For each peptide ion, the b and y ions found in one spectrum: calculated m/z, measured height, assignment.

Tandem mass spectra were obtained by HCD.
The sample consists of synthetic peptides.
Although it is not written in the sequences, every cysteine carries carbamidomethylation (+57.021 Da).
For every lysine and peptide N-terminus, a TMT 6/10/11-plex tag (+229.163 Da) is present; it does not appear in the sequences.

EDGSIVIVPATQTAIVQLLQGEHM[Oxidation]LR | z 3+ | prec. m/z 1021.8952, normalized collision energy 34
175.119|4 [y(1)]
359.213|1 [b(1)]
435.238|2 [y(3)]
474.240|5 [b(2)]
500.256|1 [y(8)++]
572.297|6 [y(4)]
618.293|7 [b(4)]
670.361|2 [y(11)++]
731.377|29 [b(5)]
758.361|11 [y(6)]
762.422|4 [y(13)++]
830.446|51 [b(6)]
886.420|10 [y(7)]
943.530|56 [b(7)]
999.504|12 [y(8)]
1011.544|3 [y(18)++]
1042.598|100 [b(8)]
1112.588|8 [y(9)]
1210.688|5 [b(10)]
1240.647|11 [y(10)]
1311.736|1 [b(11)]
1339.715|11 [y(11)]
1452.799|3 [y(12)]
1523.836|2 [y(13)]

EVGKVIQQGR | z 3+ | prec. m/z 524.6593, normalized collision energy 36
175.119|52 [y(1)]
232.140|10 [y(2)]
359.213|36 [b(1)]
360.199|12 [y(3)]
436.784|55 [b(4)++]
458.281|14 [b(2)]
486.318|100 [b(5)++]
488.258|13 [y(4)]
515.303|16 [b(3)]
542.860|87 [b(6)++]
557.848|38 [y(8)++]
601.342|22 [y(5)]
606.889|68 [b(7)++]
607.383|95 [y(9)++]
670.919|28 [b(8)++]
699.429|48 [b(9)++]
700.410|57 [y(6)]

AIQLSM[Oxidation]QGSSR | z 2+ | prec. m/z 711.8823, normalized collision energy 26
175.119|42 [y(1)]
262.151|7 [y(2)]
301.207|100 [b(1)]
406.204|14 [y(4)]
414.291|91 [b(2)]
534.263|16 [y(5)]
542.350|72 [b(3)]
655.434|63 [b(4)]
742.466|36 [b(5)]
768.331|39 [y(7)]
881.415|27 [y(8)]
889.501|19 [b(6)]
1009.473|48 [y(9)]
1017.560|15 [b(7)]
1122.557|47 [y(10)]
1161.614|16 [b(9)]
1248.646|9 [b(10)]

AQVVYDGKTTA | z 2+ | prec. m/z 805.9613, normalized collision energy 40
301.207|56 [b(1)]
429.266|100 [b(2)]
528.334|62 [b(3)]
627.403|45 [b(4)]
649.408|5 [y(4)]
660.390|5 [b(8)++]
706.430|50 [y(5)]
710.914|3 [b(9)++]
790.466|12 [b(5)]
821.457|15 [y(6)]
905.493|29 [b(6)]
962.514|3 [b(7)]
984.520|15 [y(7)]
1083.588|9 [y(8)]
1182.657|3 [y(9)]
1310.715|2 [y(10)]

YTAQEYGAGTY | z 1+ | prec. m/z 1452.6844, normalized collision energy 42
182.081|4 [y(1)]
283.129|2 [y(2)]
393.234|100 [b(1)]
494.281|96 [b(2)]
565.318|60 [b(3)]
693.377|55 [b(4)]
822.419|24 [b(5)]
985.483|4 [b(6)]
1042.504|5 [b(7)]

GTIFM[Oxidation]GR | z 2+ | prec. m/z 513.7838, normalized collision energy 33
175.119|52 [y(1)]
232.140|23 [y(2)]
287.192|14 [b(1)]
388.239|32 [b(2)]
501.323|100 [b(3)]
526.244|4 [y(4)]
639.328|4 [y(5)]
648.392|98 [b(4)]
795.427|20 [b(5)]
852.449|11 [b(6)]

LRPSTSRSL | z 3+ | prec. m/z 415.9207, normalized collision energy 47
132.102|38 [y(1)]
219.134|26 [y(2)]
250.181|30 [b(2)++]
298.708|15 [b(3)++]
342.224|16 [b(4)++]
343.254|100 [b(1)]
374.203|1 [y(7)++]
375.235|11 [y(3)]
392.748|5 [b(5)++]
436.264|14 [b(6)++]
452.254|11 [y(8)++]
462.267|25 [y(4)]
499.355|4 [b(2)]
563.315|25 [y(5)]
650.347|31 [y(6)]
747.400|29 [y(7)]
871.520|4 [b(6)]

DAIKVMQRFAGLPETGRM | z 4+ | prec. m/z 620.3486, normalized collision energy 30
150.058|10 [y(1)]
345.197|20 [b(1)]
345.666|35 [y(6)++]
443.792|10 [b(4)++]
464.229|35 [y(4)]
467.620|40 [b(8)+++]
493.326|15 [b(5)++]
516.643|10 [b(9)+++]
558.846|15 [b(6)++]
559.329|20 [b(11)+++]
597.023|65 [b(12)+++]
622.875|10 [b(7)++]
672.389|100 [b(14)+++]
690.324|50 [y(6)]
706.071|15 [b(15)+++]
712.066|30 [y(17)+++]
725.078|15 [b(16)+++]
860.429|5 [y(8)]
895.032|10 [b(12)++]
931.467|5 [y(9)]
1078.535|10 [y(10)]

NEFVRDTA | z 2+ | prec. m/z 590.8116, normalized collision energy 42
191.103|11 [y(2)]
344.213|23 [b(1)]
438.250|20 [b(5)++]
462.231|9 [y(4)]
473.256|95 [b(2)]
495.764|28 [b(6)++]
546.288|4 [b(7)++]
561.299|7 [y(5)]
620.324|100 [b(3)]
708.367|20 [y(6)]
719.393|33 [b(4)]
837.410|13 [y(7)]

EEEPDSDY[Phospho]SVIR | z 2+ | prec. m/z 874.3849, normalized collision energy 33
175.119|77 [y(1)]
288.203|15 [y(2)]
359.213|45 [b(1)]
387.271|5 [y(3)]
474.303|6 [y(4)]
488.255|48 [b(2)]
566.240|1 [y(9)++]
617.298|100 [b(3)]
714.351|3 [b(4)]
717.333|62 [y(5)]
829.378|72 [b(5)]
832.360|4 [y(6)]
916.410|5 [b(6)]
919.392|67 [y(7)]
1031.437|36 [b(7)]
1034.419|3 [y(8)]
1131.472|41 [y(9)]
1260.514|5 [y(10)]
1274.466|3 [b(8)]
1361.498|4 [b(9)]
1389.557|4 [y(11)]
1460.567|7 [b(10)]
1573.651|12 [b(11)]

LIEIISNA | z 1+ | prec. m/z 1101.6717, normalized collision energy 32
204.098|1 [y(2)]
291.130|1 [y(3)]
343.254|33 [b(1)]
456.338|29 [b(2)]
585.381|100 [b(3)]
698.465|84 [b(4)]
811.549|48 [b(5)]
898.581|18 [b(6)]
1012.624|7 [b(7)]